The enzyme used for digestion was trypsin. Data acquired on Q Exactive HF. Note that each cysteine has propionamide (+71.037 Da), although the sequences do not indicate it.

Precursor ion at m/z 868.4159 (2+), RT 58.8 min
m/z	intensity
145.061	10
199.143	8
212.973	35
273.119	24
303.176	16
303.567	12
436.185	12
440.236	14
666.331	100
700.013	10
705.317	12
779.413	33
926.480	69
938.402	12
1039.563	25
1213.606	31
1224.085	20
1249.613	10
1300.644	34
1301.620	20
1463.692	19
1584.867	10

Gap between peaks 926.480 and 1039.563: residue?
Peak-to-peak difference 113.083; matches leucine or isoleucine (L/I), residue mass 113.084.

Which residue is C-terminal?
Arginine, symbol R.

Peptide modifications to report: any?
No, none.

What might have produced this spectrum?
SGQYSCIFLPEHAGR [99%]

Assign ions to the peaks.
y6 at 666.331, y8 at 926.480, y11 at 1300.644, y7 at 779.413, y10 at 1213.606, y9 at 1039.563, b3 at 273.119, y12 at 1463.692, y3 at 303.176, y4 at 440.236, b4 at 436.185, b2 at 145.061

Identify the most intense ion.
The peak at m/z 666.331 comes from y6, that is, the last 6 residues (PEHAGR), charge 1+.

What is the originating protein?
Basigin (BSG, A0AAA9SSZ2), residues 131 to 145.

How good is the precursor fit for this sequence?
The deviation from the calculated m/z of 868.4147 is +1.4 ppm.